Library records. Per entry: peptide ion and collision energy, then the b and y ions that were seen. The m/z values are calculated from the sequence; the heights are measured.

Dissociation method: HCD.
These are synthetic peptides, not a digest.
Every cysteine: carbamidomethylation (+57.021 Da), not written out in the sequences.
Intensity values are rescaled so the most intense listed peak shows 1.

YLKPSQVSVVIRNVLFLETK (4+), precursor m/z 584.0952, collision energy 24
m/z: 147.113, i: 0.04, ann: y1
m/z: 248.160, i: 0.06, ann: y2
m/z: 277.155, i: 0.08, ann: b2
m/z: 359.200, i: 0.15, ann: b6++
m/z: 408.734, i: 0.12, ann: b7++
m/z: 452.250, i: 0.13, ann: b8++
m/z: 490.287, i: 0.03, ann: y4
m/z: 495.624, i: 0.03, ann: b13+++
m/z: 528.647, i: 0.02, ann: b14+++
m/z: 616.872, i: 0.15, ann: y10++
m/z: 637.356, i: 0.16, ann: y5
m/z: 643.710, i: 0.02, ann: y17+++
m/z: 666.406, i: 0.54, ann: y11++
m/z: 686.409, i: 0.26, ann: y18+++
m/z: 715.940, i: 0.41, ann: y12++
m/z: 717.393, i: 0.31, ann: b6
m/z: 724.103, i: 0.08, ann: y19+++
m/z: 742.933, i: 0.04, ann: b13++
m/z: 759.456, i: 1.00, ann: y13++
m/z: 792.467, i: 0.08, ann: b14++
m/z: 808.990, i: 0.25, ann: y14++
m/z: 816.461, i: 0.06, ann: b7
m/z: 849.009, i: 0.02, ann: b15++
m/z: 965.062, i: 0.04, ann: y17++

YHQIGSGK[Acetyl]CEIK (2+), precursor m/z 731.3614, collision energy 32
m/z: 147.113, i: 0.09, ann: y1
m/z: 260.197, i: 0.07, ann: y2
m/z: 301.130, i: 1.00, ann: b2
m/z: 429.188, i: 0.52, ann: b3
m/z: 542.272, i: 0.11, ann: b4
m/z: 549.270, i: 0.07, ann: y4
m/z: 581.300, i: 0.03, ann: y10++
m/z: 649.830, i: 0.32, ann: y11++
m/z: 719.376, i: 0.03, ann: y5
m/z: 776.397, i: 0.06, ann: y6
m/z: 863.429, i: 0.04, ann: y7
m/z: 920.451, i: 0.43, ann: y8
m/z: 1033.535, i: 0.36, ann: y9
m/z: 1161.593, i: 0.27, ann: y10
m/z: 1202.526, i: 0.04, ann: b10
m/z: 1315.610, i: 0.03, ann: b11

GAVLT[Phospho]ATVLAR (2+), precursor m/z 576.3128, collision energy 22
m/z: 175.119, i: 0.18, ann: y1
m/z: 228.134, i: 0.68, ann: b3
m/z: 246.156, i: 0.28, ann: y2
m/z: 341.218, i: 0.43, ann: b4
m/z: 359.240, i: 0.37, ann: y3
m/z: 458.309, i: 0.41, ann: y4
m/z: 462.749, i: 0.56, ann: y8++
m/z: 512.284, i: 0.55, ann: y9++
m/z: 547.802, i: 0.21, ann: y10++
m/z: 559.356, i: 1.00, ann: y5
m/z: 630.393, i: 0.43, ann: y6
m/z: 694.317, i: 0.09, ann: b7
m/z: 793.386, i: 0.14, ann: b8
m/z: 811.407, i: 0.66, ann: y7
m/z: 906.470, i: 0.09, ann: b9
m/z: 924.491, i: 0.56, ann: y8
m/z: 1023.560, i: 0.05, ann: y9

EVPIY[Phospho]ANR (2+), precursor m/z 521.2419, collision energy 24
m/z: 229.118, i: 0.02, ann: b2
m/z: 407.186, i: 1.00, ann: y6++
m/z: 603.229, i: 0.03, ann: y4
m/z: 716.313, i: 0.01, ann: y5
m/z: 813.365, i: 0.12, ann: y6

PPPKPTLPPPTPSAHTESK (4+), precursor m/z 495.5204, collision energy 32
m/z: 147.113, i: 0.14, ann: y1
m/z: 195.113, i: 0.16, ann: b2
m/z: 201.103, i: 0.02, ann: y5+++
m/z: 234.145, i: 0.21, ann: y2
m/z: 259.160, i: 0.02, ann: b5++
m/z: 301.151, i: 0.06, ann: y5++
m/z: 309.684, i: 0.03, ann: b6++
m/z: 363.187, i: 0.02, ann: y3
m/z: 366.226, i: 0.20, ann: b7++
m/z: 384.528, i: 0.26, ann: y11+++
m/z: 414.753, i: 0.33, ann: b8++
m/z: 416.879, i: 0.49, ann: y12+++
m/z: 420.261, i: 0.22, ann: b4
m/z: 428.712, i: 0.23, ann: y8++
m/z: 463.279, i: 0.10, ann: b9++
m/z: 464.235, i: 0.12, ann: y4
m/z: 479.235, i: 0.05, ann: y9++
m/z: 517.313, i: 0.05, ann: b5
m/z: 527.762, i: 0.18, ann: y10++
m/z: 576.288, i: 1.00, ann: y11++
m/z: 601.294, i: 0.10, ann: y5
m/z: 618.361, i: 0.04, ann: b6
m/z: 624.815, i: 0.29, ann: y12++
m/z: 672.331, i: 0.05, ann: y6
m/z: 731.445, i: 0.28, ann: b7
m/z: 759.363, i: 0.09, ann: y7
m/z: 828.498, i: 0.02, ann: b8
m/z: 856.416, i: 0.51, ann: y8
m/z: 957.464, i: 0.06, ann: y9
m/z: 1054.516, i: 0.19, ann: y10
m/z: 1151.569, i: 0.07, ann: y11

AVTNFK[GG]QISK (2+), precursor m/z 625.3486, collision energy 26
m/z: 147.113, i: 0.18, ann: y1
m/z: 171.113, i: 0.27, ann: b2
m/z: 234.145, i: 0.30, ann: y2
m/z: 347.229, i: 0.13, ann: y3
m/z: 475.287, i: 0.14, ann: y4
m/z: 489.772, i: 0.10, ann: y7++
m/z: 533.272, i: 0.11, ann: b5
m/z: 540.296, i: 1.00, ann: y8++
m/z: 589.830, i: 0.17, ann: y9++
m/z: 717.425, i: 0.27, ann: y5
m/z: 775.410, i: 0.10, ann: b6
m/z: 864.494, i: 0.25, ann: y6
m/z: 978.537, i: 0.28, ann: y7
m/z: 1016.552, i: 0.11, ann: b8
m/z: 1079.584, i: 0.48, ann: y8